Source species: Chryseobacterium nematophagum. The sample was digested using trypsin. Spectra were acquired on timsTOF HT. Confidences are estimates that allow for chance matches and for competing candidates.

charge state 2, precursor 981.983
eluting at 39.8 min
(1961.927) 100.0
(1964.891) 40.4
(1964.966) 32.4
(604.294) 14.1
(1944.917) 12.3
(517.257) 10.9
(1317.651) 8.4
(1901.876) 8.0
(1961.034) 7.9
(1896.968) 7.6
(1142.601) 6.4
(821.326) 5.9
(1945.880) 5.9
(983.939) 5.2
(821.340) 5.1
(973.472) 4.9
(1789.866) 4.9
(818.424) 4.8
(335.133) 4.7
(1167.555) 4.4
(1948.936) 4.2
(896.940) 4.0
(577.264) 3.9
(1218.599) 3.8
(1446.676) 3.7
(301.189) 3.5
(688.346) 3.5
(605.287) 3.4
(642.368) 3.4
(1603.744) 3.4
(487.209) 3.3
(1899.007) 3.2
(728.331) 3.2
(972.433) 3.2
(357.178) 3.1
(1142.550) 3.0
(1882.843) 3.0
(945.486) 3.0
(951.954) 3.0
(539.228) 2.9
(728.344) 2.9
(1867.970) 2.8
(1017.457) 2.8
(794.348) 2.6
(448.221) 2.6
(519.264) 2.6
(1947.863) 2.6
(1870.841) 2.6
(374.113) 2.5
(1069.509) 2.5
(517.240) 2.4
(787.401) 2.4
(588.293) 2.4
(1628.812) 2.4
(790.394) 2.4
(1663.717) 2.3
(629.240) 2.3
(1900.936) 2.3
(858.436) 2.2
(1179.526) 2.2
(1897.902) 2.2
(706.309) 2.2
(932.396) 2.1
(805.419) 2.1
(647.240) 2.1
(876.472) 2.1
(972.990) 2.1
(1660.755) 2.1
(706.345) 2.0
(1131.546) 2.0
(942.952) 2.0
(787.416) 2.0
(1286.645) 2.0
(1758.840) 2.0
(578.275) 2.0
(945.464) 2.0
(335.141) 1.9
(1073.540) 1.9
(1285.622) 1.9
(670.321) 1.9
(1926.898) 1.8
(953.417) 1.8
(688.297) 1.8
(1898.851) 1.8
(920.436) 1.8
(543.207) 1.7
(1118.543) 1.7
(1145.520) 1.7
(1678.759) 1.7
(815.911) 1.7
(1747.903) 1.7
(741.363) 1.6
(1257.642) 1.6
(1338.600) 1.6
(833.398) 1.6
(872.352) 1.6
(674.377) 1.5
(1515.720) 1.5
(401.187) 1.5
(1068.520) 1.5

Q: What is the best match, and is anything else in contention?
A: NGYLEEDPVQTLSPGESK 0.90

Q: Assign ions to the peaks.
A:
y5 517.257
y6 604.294
y8 818.424
y11 1142.601
y12 1257.642
y14 1515.720
y15 1628.812
b3 335.133
b4 448.221
b5 577.264
b6 706.309
b7 821.326
b9 1017.457
b10 1145.520
b13 1446.676
b6-H2O 688.297
parent-NH3 2+ 973.472

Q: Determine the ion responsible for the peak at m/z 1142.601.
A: mz=1142.601; ion=y11; description=the last 11 residues (PVQTLSPGESK), charge 1+